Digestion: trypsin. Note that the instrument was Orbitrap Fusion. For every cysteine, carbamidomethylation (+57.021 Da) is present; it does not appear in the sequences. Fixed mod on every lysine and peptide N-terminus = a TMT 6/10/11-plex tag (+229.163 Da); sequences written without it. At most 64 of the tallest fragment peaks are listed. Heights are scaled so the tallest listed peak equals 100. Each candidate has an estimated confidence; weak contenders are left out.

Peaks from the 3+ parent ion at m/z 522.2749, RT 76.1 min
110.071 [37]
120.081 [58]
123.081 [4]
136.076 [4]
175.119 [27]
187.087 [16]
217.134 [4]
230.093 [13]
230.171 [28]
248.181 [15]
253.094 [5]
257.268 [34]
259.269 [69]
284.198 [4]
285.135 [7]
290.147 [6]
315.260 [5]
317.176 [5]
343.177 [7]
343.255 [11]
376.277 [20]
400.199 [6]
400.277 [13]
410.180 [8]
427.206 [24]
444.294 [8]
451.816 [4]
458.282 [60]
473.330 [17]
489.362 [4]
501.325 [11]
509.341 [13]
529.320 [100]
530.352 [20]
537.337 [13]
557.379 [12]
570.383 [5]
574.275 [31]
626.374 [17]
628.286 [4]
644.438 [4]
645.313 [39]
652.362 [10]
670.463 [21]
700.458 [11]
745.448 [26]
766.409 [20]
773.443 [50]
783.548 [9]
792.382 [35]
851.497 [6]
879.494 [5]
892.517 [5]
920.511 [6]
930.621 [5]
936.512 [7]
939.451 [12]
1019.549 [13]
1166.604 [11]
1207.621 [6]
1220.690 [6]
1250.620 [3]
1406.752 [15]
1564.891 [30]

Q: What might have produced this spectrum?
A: LDAPFFAFHDR
ID confidence: confident, 99%

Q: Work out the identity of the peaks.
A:
529.320 b3+
458.282 b2+
120.081 immonium F
773.443 b5+
645.313 y5+
110.071 immonium H
792.382 y6+
574.275 y4+
230.171 intact tag
175.119 y1+
745.448 a5+
427.206 y3+
626.374 b4+
939.451 y7+
501.325 a3+
343.255 b1+
410.180 y3-NH3+
285.135 FH internal
920.511 b6+
290.147 y2+
253.094 HD internal
892.517 a6+
315.260 a1+
628.286 y5-NH3+

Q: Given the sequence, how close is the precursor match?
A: The theoretical value, m/z 522.2752, yields a relative error of -0.5 ppm.

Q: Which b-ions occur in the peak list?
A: b1, b2, b3, b4, b5 and b6.

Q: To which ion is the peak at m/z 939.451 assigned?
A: m/z 939.451 corresponds to y7+, i.e. the last 7 residues (FFAFHDR), charge 1+.

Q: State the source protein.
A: Xylose isomerase (xylA, P0CI80), residues 99 to 109.